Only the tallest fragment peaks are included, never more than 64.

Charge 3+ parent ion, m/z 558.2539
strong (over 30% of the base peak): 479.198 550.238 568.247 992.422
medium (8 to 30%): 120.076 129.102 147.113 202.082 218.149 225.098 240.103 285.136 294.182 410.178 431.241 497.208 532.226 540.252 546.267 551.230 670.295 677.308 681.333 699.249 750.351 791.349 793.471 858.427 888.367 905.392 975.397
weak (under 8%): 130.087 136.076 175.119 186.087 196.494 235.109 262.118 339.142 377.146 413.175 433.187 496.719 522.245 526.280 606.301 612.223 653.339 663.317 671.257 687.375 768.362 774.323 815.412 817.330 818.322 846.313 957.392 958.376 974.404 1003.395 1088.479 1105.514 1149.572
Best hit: HSNASAISNNMDHFK, probability 0.99
Modifications: none; Chemical formula: C69H105N23O24S; Calculated mass: 1671.7424 Da; Precursor error: -1.5 ppm; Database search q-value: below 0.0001; Protein's organism: Sordaria macrospora; Precursor neutral mass: 1671.740 Da; Residues the ladder does not order: H1-S2
Annotation:
ion	m/z
y1-H2O	129.102
y1-NH3	130.087
y1	147.113
NA internal	186.087
SN internal	202.082
b2	225.098
b5-H2O²⁺	240.103
HF internal	285.136
y2	294.182
b3	339.142
b4	410.178
y3	431.241
b5-H2O	479.198
y8²⁺	496.719
b5	497.208
a6	540.252
y4	546.267
b6-H2O	550.238
b6	568.247
a7	653.339
b7-H2O	663.317
y5	677.308
b7	681.333
b8-H2O	750.351
b8	768.362
y6-NH3	774.323
y6	791.349
y7-NH3	888.367
y7	905.392
y8-H2O	974.404
y8-NH3	975.397
y8	992.422
y9-NH3	1088.479
y9	1105.514

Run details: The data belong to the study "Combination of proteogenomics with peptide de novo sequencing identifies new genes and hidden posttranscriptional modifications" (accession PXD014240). The specimen is from Sordaria macrospora. Experimental condition: strain: R19027 (wild type); genotype: wild type; genome: PRJNA391581; material: mycelium; time: 7 days; medium: BMM liquid medium; method: trypsin digestion, pH 8. The digest was prepared with trypsin.